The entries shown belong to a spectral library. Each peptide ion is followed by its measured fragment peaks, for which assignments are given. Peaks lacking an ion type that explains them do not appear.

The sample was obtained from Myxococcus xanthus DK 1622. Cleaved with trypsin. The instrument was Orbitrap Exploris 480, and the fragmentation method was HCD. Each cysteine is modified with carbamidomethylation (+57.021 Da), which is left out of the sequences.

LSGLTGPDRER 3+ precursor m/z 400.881
258.1453 3 b3
304.1623 2 y2
328.1633 2 y5-NH3++
356.6722 1 y6-NH3++
359.1945 1 int(SGLT)
365.1817 5 y6++
407.1956 2 y7-NH3++
415.7094 14 y7++
460.2627 3 y3
472.2495 5 y8++
500.7621 58 y9++
535.2734 7 y10-H2O++
544.2783 100 y10++
655.3129 2 y5-NH3
712.3373 5 y6-NH3
813.3831 4 y7-NH3
Match probability: 99%

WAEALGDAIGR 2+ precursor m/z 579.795
258.1234 51 b2
286.1416 24 y6-NH3++
351.2059 26 y7++
387.1625 26 b3
416.2634 32 y4
570.7886 15 precursor-H2O++
571.2897 39 b5
588.3137 90 y6
701.3998 78 y7
772.4328 59 y8
883.4645 17 y9-H2O
901.4755 100 y9
972.5057 67 y10
Match probability: 90%

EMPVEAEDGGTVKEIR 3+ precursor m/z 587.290
261.0904 9 b2
288.2031 20 y2
322.7093 2 y5++
326.1710 17 int(PVE)
340.1331 5 b3-H2O
397.2080 6 int(PVEA)
417.2468 6 y3
430.2535 16 y8++
439.2004 2 b4-H2O
487.7667 8 y9++
500.5946 100 y14+++
526.2487 3 int(PVEAE)
543.2811 4 y10-H2O++
545.3403 9 y4
552.2878 11 y10++
578.8001 5 y11-H2O++
641.2772 5 int(PVEAED)
643.3229 20 y12-H2O++
652.3278 74 y12++
701.8615 32 y13++
741.3863 3 y14-H2O++
741.8784 2 y14-NH3++
745.4624 3 y6
750.3883 58 y14++
802.4830 4 y7
859.5005 13 y8
974.5266 14 y9
1103.5708 6 y10
1174.6034 8 y11
1303.6510 8 y12
Match probability: 99%